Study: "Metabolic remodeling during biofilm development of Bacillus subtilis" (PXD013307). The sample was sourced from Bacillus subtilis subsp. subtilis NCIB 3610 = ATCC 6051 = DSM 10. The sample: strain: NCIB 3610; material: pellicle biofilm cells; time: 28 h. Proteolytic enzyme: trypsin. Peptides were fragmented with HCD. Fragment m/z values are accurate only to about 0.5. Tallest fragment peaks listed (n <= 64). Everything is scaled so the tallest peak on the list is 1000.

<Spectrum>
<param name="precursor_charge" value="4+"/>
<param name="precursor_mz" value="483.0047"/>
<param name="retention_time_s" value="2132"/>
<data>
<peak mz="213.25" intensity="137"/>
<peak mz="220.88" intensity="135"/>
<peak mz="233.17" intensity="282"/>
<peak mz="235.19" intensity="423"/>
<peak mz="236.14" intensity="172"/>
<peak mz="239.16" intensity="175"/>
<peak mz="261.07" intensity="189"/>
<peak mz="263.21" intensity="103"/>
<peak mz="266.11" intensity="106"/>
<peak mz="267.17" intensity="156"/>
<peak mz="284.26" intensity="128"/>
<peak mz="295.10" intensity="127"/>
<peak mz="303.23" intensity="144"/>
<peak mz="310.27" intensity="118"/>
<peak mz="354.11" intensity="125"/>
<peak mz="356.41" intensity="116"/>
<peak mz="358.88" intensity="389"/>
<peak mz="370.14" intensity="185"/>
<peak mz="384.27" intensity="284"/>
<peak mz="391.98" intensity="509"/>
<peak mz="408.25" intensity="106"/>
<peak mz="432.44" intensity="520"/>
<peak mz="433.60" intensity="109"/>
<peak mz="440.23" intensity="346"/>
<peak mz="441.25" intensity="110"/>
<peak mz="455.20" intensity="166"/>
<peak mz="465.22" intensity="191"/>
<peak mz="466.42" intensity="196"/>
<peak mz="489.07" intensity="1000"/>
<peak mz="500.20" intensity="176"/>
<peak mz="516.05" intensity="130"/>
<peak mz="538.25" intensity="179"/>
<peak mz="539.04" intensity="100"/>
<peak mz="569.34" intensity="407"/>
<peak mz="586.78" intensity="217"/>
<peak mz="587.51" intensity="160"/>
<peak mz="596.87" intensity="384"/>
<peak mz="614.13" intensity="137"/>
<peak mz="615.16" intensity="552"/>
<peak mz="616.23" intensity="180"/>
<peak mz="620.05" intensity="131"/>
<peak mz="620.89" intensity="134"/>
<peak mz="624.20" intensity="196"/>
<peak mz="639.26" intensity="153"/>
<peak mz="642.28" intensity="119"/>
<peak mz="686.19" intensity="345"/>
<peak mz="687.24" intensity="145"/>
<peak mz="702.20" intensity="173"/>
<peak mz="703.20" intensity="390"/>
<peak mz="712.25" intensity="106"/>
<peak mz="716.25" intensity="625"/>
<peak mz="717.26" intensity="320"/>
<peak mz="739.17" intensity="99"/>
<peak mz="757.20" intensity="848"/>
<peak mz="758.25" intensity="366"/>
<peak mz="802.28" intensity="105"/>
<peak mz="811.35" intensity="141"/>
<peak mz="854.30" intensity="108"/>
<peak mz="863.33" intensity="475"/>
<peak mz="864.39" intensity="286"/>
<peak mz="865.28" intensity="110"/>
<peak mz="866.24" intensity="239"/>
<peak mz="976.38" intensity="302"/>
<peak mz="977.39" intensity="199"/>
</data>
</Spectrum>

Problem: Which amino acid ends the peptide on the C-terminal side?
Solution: Arginine (R)

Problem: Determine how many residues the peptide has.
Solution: The peptide has 16 residues.

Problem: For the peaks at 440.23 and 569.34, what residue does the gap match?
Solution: Measured gap 129.11 versus residue mass 129.04: a match to glutamate (E).

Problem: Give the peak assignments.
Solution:
ion	m/z
y2	303.23
y3	440.23
y4	569.34
y5	716.25
y6	863.33
y7	976.38
y8^2	538.25
y9^2	586.78
b6	642.28
b7	757.20
b8	854.30
b6-H2O	624.20
a4 or b7-H2O^2	370.14
y3 M+1	441.25
y5 M+1	717.26
b7 M+1	758.25
y6 M+1	864.39
y7 M+1	977.39

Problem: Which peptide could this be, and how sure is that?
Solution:
1) AAVRDEDPVLFFEHKR (99%)

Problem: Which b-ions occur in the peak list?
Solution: b6, b7 and b8.

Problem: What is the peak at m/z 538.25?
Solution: At m/z 538.25: y8^2, corresponding to the last 8 residues (VLFFEHKR), charge 2+.

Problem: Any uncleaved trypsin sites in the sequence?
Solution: 2 left uncut: after R4 and K15.

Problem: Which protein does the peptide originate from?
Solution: 2-oxoisovalerate dehydrogenase subunit beta (bfmBAB, P37941), residues 160 to 175.